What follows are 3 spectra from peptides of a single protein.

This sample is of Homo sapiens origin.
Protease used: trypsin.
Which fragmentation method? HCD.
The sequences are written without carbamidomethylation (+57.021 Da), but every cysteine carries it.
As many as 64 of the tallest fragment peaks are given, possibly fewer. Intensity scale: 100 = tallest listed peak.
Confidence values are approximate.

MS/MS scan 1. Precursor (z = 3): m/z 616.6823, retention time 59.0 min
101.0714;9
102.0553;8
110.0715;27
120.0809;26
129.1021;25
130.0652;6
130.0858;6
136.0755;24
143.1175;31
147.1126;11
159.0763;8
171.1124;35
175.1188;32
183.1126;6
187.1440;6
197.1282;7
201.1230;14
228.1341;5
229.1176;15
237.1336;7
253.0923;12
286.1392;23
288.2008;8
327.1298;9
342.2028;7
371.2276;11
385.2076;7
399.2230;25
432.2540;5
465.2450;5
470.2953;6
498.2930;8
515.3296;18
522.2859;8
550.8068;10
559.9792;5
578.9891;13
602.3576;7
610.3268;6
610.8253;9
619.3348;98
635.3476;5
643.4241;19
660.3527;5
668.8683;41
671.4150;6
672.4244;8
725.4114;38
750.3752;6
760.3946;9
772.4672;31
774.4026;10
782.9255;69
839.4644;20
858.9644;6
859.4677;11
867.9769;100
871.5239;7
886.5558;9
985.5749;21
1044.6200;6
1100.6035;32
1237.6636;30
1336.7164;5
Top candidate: IGIDLVHDNVEKNLIR
Estimated confidence: near certain, 99%
Peak annotations:
m/z 867.9769: y15^2
m/z 619.3348: y10^2
m/z 782.9255: y13^2
m/z 668.8683: y11^2
m/z 725.4114: y12^2
m/z 171.1124: b2
m/z 1100.6035: y9
m/z 175.1188: y1
m/z 772.4672: y6
m/z 143.1175: a2
m/z 1237.6636: y10
m/z 110.0715: H immonium
m/z 399.2230: b4
m/z 286.1392: internal GID
m/z 985.5749: y8
m/z 839.4644: y14^2
m/z 643.4241: y5
m/z 515.3296: y4
m/z 229.1176: internal ID
m/z 201.1230: internal ID-CO
m/z 578.9891: y15^3
m/z 253.0923: internal HD
m/z 859.4677: y15-NH3^2
m/z 371.2276: a4
m/z 550.8068: y9^2
m/z 610.8253: y10-NH3^2
m/z 102.0553: E immonium
m/z 288.2008: y2
m/z 522.2859: y13^3
m/z 237.1336: internal VH
m/z 342.2028: internal IDL
m/z 858.9644: y15-H2O^2
m/z 610.3268: y10-H2O^2
m/z 228.1341: internal NL
m/z 559.9792: y14^3
m/z 465.2450: internal DLVH
m/z 660.3527: y11-NH3^2

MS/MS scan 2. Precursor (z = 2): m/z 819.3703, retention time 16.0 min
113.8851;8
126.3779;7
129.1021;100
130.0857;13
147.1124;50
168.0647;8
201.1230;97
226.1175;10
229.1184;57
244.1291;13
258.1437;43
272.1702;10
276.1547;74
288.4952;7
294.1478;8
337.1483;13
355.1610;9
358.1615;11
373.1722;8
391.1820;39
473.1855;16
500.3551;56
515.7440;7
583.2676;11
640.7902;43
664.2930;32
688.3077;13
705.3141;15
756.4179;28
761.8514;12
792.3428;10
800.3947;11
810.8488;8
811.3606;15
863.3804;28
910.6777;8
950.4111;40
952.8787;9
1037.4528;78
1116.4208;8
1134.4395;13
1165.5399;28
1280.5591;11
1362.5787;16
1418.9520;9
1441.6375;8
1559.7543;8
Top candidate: DLEDKSSAQCIDEK
Estimated confidence: near certain, 99%
Peak annotations:
m/z 129.1021: y1-H2O
m/z 201.1230: a2
m/z 1037.4528: y9
m/z 276.1547: y2
m/z 229.1184: b2
m/z 147.1124: y1
m/z 640.7902: y11^2
m/z 258.1437: y2-H2O
m/z 950.4111: y8
m/z 391.1820: y3
m/z 664.2930: y5
m/z 863.3804: y7
m/z 1165.5399: y10
m/z 1362.5787: b12
m/z 473.1855: b4
m/z 705.3141: y12^2
m/z 244.1291: internal DK
m/z 130.0857: y1-NH3
m/z 688.3077: b6
m/z 761.8514: y13^2
m/z 1280.5591: y11
m/z 583.2676: b5-H2O
m/z 358.1615: b3
m/z 792.3428: y6
m/z 810.8488: p-NH3^2
m/z 373.1722: y3-H2O

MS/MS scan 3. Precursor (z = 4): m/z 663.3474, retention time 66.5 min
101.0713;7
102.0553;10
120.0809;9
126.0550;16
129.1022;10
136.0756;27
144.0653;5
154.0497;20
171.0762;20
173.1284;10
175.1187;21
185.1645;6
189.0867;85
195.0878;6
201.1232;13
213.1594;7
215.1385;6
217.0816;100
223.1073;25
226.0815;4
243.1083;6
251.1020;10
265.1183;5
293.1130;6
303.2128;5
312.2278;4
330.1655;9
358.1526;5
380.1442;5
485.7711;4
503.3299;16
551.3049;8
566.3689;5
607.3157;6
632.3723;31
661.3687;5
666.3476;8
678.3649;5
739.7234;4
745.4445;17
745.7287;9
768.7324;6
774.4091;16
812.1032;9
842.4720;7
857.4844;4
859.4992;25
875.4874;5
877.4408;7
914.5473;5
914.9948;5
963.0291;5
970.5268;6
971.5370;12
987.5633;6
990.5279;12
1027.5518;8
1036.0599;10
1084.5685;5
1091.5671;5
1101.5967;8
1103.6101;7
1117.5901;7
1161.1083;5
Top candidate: SELSYELDRLLTENQNLETVKR
Estimated confidence: near certain, 99%
Peak annotations:
m/z 217.0816: b2
m/z 189.0867: a2
m/z 632.3723: y5
m/z 136.0756: Y immonium
m/z 859.4992: y7
m/z 223.1073: internal SY-CO
m/z 175.1187: y1
m/z 503.3299: y4
m/z 774.4091: y19^3
m/z 201.1232: internal LS
m/z 971.5370: y16^2
m/z 1036.0599: y17^2
m/z 102.0553: E immonium
m/z 173.1284: internal LS-CO
m/z 251.1020: internal SY
m/z 330.1655: b3
m/z 812.1032: y20^3
m/z 1027.5518: y17-NH3^2
m/z 551.3049: y9^2
m/z 666.3476: y11^2
m/z 1101.5967: y9
m/z 101.0713: Q immonium
m/z 842.4720: y7-NH3
m/z 1117.5901: y18^2
m/z 987.5633: y8
m/z 215.1385: internal LT
m/z 970.5268: y8-NH3
m/z 243.1083: internal NQ
m/z 607.3157: y10-NH3^2
m/z 293.1130: internal YE
m/z 963.0291: y16-NH3^2
m/z 1161.1083: y19^2
m/z 1084.5685: y9-NH3
m/z 380.1442: internal SYE
m/z 265.1183: internal YE-CO
m/z 914.9948: y15^2
m/z 303.2128: y2
m/z 485.7711: y8-NH3^2
m/z 857.4844: y14^2

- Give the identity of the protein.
  Tektin-5 (TEKT5, Q96M29).

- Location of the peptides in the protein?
  SELSYELDRLLTENQNLETVKR (153-174), IGIDLVHDNVEKNLIR (201-216), DLEDKSSAQCIDEK (252-265).

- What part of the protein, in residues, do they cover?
  11% of the protein: 52 of 485 residues.